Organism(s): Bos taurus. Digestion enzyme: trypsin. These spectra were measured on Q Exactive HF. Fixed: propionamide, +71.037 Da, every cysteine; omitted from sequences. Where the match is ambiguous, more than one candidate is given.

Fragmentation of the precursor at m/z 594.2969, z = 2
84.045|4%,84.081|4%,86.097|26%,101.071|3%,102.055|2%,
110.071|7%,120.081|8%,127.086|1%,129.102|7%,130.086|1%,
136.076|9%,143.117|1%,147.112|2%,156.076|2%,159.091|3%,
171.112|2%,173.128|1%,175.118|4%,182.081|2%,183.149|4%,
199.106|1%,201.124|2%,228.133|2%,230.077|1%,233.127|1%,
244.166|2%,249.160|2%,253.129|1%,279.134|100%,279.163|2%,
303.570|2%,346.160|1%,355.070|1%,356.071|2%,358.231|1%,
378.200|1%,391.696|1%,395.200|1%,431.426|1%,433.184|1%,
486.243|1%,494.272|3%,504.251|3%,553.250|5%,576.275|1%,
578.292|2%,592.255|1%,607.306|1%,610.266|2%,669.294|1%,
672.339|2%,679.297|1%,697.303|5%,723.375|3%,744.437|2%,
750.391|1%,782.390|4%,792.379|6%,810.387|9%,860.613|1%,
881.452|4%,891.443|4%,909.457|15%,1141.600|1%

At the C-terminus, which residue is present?
Residue: tyrosine (Y).

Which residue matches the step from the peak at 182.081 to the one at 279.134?
For a gap of 97.053, the match is proline (P), with residue mass 97.053.

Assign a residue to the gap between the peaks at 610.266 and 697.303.
The interval measures 87.037 and matches serine (S), residue mass 87.032.

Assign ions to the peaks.
182.081 -> y(1), 279.134 -> y(2), 378.200 -> y(3), 553.250 -> b(5), 610.266 -> b(6), 697.303 -> b(7), 810.387 -> b(8), 909.457 -> b(9), 592.255 -> b(6)-H2O, 679.297 -> b(7)-H2O, 792.379 -> b(8)-H2O, 891.443 -> b(9)-H2O, 782.390 -> a(8), 173.128 -> int SI-CO, 201.124 -> int SI, 395.200 -> int HGSI, 86.097 -> imm(L/I), 110.071 -> imm(H), 136.076 -> imm(Y), 159.091 -> imm(W)

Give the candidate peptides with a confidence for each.
WGTAHGSIVPY
Certainty: secure

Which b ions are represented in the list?
b5, b6, b7, b8 and b9.